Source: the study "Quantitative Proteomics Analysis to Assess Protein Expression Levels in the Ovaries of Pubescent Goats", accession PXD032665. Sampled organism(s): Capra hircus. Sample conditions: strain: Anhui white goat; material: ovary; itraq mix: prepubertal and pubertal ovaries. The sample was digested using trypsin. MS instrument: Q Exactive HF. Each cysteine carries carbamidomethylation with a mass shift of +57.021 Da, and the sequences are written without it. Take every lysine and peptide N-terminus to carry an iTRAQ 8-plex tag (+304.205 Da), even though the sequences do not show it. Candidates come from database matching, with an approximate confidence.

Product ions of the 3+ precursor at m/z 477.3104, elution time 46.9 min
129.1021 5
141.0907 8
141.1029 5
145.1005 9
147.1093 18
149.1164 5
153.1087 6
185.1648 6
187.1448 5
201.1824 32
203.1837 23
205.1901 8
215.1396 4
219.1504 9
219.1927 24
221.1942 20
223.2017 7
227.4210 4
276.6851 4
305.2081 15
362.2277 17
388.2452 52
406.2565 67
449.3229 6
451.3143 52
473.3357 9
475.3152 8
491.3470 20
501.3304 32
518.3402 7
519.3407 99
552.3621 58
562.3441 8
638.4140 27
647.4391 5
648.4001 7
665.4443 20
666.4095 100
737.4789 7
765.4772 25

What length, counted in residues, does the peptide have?
Peptide length = 7 residues.

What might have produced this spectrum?
TIFVLTK, high

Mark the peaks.
  666.4095 b3
  519.3407 b2
  406.2565 b1
  552.3621 y2
  451.3143 y1
  501.3304 b2-H2O
  638.4140 a3
  765.4772 b4
  665.4443 y3
  491.3470 a2
  305.2081 cleaved tag
  648.4001 b3-H2O
  737.4789 a4
  187.1448 internal LT-CO
  647.4391 y3-H2O
  215.1396 internal LT
  276.6851 y2²⁺

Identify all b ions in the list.
b1, b2, b3 and b4.

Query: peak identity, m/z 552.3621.
It is y2 at m/z 552.3621: the last 2 residues (TK), charge 1+.

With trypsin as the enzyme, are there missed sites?
Missed sites: 0.

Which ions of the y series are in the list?
y1, y2 and y3.